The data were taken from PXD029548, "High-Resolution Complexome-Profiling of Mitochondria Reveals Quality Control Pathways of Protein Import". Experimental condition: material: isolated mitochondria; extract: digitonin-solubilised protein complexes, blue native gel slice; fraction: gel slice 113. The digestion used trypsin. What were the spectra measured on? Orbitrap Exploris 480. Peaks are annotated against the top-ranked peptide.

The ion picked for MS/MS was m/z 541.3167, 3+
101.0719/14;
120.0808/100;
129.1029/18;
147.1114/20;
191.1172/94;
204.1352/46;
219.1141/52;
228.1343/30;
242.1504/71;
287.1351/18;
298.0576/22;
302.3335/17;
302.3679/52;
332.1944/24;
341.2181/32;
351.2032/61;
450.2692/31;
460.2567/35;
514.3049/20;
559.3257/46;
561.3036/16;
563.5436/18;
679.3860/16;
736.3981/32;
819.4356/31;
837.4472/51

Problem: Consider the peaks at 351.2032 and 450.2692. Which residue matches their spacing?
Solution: The gap comes to 99.0660. The residue that fits is valine (V), residue mass 99.0684.

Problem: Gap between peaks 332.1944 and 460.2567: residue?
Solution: Gap: 128.0623 | Match: glutamine (Q) | Residue mass: 128.0586

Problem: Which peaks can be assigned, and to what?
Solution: 147.1114 is y1, 204.1352 is y2, 351.2032 is y3, 450.2692 is y4, 679.3860 is y6, 736.3981 is y7, 837.4472 is y8, 219.1141 is b2, 332.1944 is b3, 460.2567 is b4, 559.3257 is b5, 129.1029 is y1-H2O, 561.3036 is y5-NH3, 819.4356 is y8-H2O, 191.1172 is a2, 228.1343 is internal QV, 242.1504 is internal IQ, 287.1351 is internal GTQ, 341.2181 is internal IQV, 101.0719 is immonium Q, 120.0808 is immonium F

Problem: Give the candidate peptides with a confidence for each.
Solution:
1. AFIQVIITGTQVFGK 99%

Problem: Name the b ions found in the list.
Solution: b2, b3, b4 and b5.

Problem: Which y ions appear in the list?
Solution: y1, y2, y3, y4, y6, y7 and y8.

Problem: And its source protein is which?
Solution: Mitochondrial import inner membrane translocase subunit TIM16 (PAM16, P42949), residues 5 to 19.